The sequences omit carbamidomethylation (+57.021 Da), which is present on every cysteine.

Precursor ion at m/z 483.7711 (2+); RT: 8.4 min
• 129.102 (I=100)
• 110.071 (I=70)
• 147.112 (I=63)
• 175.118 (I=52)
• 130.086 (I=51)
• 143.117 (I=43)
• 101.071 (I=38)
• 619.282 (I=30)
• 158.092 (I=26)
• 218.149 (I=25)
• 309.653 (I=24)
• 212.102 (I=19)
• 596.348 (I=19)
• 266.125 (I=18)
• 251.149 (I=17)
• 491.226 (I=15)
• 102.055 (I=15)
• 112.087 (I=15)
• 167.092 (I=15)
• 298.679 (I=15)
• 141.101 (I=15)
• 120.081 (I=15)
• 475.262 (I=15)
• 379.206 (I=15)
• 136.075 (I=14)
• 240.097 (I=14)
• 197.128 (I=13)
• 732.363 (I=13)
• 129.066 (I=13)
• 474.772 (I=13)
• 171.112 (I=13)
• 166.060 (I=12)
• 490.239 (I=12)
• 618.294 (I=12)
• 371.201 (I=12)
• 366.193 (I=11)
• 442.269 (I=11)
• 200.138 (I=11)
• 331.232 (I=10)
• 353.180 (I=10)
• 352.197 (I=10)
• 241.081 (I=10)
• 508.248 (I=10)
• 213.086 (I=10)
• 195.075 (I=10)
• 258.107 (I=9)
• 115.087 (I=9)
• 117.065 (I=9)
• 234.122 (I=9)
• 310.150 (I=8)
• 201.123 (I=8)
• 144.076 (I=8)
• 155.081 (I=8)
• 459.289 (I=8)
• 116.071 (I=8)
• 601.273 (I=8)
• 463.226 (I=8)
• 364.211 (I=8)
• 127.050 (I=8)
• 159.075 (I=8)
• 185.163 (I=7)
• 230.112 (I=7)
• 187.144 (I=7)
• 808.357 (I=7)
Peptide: QEIHQLAK
How sure: very high
Elemental formula: C42H71N13O13; Theoretical neutral mass: 965.5294 Da; Error: -1.8 ppm; Explained intensity: 59%; Bonds covered: 6 of 7; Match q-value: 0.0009
Fragment annotation: a1 (101.071), E immonium (102.055), H immonium (110.071), y1-H2O (129.102), y1-NH3 (130.086), y1 (147.112), y2-H2O (200.138), y2-NH3 (201.123), y2 (218.149), a2 (230.112), b2-H2O (240.097), b2-NH3 (241.081), internal IH (251.149), b2 (258.107), internal HQ (266.125), y5 2+ (298.679), b5-H2O 2+ (309.653), y3 (331.232), b3-H2O (353.180), b6-H2O 2+ (366.193), internal IHQ (379.206), y4 (459.289), b4-H2O (490.239), b4-NH3 (491.226), b4 (508.248), y5 (596.348), b5-H2O (618.294), b5-NH3 (619.282), b6-NH3 (732.363)

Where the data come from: The sample was digested using trypsin. Data were collected with HCD fragmentation on Q Exactive HF.